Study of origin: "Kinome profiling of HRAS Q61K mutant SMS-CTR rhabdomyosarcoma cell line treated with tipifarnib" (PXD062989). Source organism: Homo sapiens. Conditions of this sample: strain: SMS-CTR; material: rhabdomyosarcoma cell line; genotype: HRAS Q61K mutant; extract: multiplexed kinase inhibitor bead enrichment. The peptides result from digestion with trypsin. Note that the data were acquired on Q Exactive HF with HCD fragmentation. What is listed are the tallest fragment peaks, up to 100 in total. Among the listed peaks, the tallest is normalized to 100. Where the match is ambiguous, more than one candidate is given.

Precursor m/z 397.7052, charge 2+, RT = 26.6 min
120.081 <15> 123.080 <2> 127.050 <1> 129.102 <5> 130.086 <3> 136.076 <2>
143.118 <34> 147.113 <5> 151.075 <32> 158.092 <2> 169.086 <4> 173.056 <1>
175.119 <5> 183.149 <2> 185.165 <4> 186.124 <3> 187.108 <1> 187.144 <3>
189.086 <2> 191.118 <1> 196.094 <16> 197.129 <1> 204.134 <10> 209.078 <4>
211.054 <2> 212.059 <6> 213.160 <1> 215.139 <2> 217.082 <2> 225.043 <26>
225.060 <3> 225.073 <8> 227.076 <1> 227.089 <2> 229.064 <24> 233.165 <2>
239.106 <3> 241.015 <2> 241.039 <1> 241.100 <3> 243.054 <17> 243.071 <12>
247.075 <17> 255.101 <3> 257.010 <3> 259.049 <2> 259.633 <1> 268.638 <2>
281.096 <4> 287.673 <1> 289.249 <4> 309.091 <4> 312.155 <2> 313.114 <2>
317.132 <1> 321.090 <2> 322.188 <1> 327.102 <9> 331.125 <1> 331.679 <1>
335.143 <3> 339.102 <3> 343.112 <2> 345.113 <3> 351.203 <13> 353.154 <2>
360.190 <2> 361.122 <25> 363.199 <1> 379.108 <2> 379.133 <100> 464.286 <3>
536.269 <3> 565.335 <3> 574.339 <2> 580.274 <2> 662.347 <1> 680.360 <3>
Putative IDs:
#1 GGDTIFGK (high)
Modifications: none
Chemical formula: C35H55N9O12
Error: -1.5 ppm
Matched intensity: 14%
Taxon: Homo sapiens
Order not fixed by the main ion series: none
Peak labels:
ion	m/z
imm. F	120.081
y1-H2O	129.102
y1-NH3	130.086
y1	147.113
y2-H2O	186.124
y2-NH3	187.108
y2	204.134
b4-H2O	313.114
b4	331.125
y6-H2O++	331.679
y3	351.203
y7-H2O++	360.190
y4	464.286
y5	565.335
y6-H2O	662.347
y6	680.360